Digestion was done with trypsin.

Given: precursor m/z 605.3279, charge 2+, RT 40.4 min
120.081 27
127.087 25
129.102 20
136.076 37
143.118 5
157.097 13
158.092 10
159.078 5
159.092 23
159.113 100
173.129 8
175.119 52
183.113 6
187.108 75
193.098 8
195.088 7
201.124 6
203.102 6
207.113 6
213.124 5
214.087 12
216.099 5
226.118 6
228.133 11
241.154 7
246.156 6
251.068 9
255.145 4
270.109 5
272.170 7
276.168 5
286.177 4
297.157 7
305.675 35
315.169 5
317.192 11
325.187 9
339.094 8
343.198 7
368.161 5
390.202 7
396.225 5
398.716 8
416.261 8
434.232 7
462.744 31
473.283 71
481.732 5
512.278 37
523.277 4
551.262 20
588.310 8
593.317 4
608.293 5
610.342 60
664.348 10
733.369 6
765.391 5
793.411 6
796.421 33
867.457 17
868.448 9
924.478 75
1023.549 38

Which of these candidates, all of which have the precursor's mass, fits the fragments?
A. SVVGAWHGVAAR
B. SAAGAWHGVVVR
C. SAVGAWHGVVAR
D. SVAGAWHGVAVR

A, peptide SVVGAWHGVAAR.

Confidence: confident
Ions assigned: int VG-CO at 129.10, int VG at 157.10, y1-NH3 at 158.09, imm. W at 159.09, a2 at 159.11, y1 at 175.12, b2 at 187.11, int HG at 195.09, int VGA at 228.13, y2 at 246.16, b3 at 286.18, y6²⁺ at 305.68, y3 at 317.19, b4-H2O at 325.19, b4 at 343.20, y7-NH3²⁺ at 390.20, b5-H2O at 396.23, y7²⁺ at 398.72, y4 at 416.26, y8²⁺ at 434.23, y9²⁺ at 462.74, y5 at 473.28, y10²⁺ at 512.28, y6-NH3 at 593.32, y6 at 610.34, y7 at 796.42, y8 at 867.46, y9 at 924.48, y10 at 1023.55